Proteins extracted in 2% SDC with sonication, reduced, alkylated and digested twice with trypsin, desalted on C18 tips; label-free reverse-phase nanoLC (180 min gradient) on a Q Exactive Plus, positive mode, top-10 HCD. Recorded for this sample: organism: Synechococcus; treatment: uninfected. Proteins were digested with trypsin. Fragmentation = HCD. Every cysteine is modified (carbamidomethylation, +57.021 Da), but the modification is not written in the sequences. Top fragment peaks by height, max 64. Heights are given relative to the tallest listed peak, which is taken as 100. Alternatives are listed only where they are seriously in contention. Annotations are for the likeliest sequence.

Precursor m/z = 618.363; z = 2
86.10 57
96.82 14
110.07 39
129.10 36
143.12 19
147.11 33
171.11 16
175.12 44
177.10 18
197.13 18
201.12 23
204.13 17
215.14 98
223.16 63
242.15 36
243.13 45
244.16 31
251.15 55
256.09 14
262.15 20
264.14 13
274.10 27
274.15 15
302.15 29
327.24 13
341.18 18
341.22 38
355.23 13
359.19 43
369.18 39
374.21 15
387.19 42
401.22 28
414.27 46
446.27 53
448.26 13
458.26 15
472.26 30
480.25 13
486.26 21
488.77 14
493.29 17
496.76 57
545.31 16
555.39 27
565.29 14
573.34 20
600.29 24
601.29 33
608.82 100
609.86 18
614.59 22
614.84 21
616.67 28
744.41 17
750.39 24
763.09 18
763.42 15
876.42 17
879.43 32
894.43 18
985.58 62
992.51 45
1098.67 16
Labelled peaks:
mz,ion
147.11,y1 +K
985.58,y9
493.29,y9 2+
1098.67,y10 +I
251.15,b2 +HI
488.77,b9 2+
545.31,b10 2+ +L
129.10,y1-H2O
458.26,y4-NH3
744.41,b7-NH3
223.16,a2
86.10,immonium L/I
110.07,immonium H
Hits:
1. HITVRPGNTLK (strong)
Bonds covered: 4 of 10
Residues whose order the peaks leave open: T3-T9